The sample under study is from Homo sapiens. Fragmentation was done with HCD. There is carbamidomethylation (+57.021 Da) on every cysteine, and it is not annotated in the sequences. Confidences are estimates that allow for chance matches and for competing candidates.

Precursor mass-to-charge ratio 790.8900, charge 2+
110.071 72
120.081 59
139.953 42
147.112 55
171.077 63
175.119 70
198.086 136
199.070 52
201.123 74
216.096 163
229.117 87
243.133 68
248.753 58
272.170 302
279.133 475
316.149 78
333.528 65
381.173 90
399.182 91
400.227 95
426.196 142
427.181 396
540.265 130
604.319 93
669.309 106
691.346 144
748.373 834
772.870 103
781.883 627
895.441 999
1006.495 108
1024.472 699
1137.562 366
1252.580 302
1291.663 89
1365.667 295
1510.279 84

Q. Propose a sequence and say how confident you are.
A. QSLDLEFGSGFQPR (almost certain, 99%)

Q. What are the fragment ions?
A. 120.081 is Imm-F, 175.119 is y1, 198.086 is b2-H2O, 199.070 is b2-NH3, 201.123 is SL internal, 216.096 is b2, 229.117 is LD internal, 243.133 is LE internal, 272.170 is y2, 316.149 is SLD internal, 400.227 is y3, 426.196 is b4-H2O, 427.181 is b4-NH3, 540.265 is b5-NH3, 604.319 is y5, 669.309 is b6-NH3, 691.346 is y6, 748.373 is y7, 781.883 is precursor-H2O++, 895.441 is y8, 1024.472 is y9, 1137.562 is y10, 1252.580 is y11, 1365.667 is y12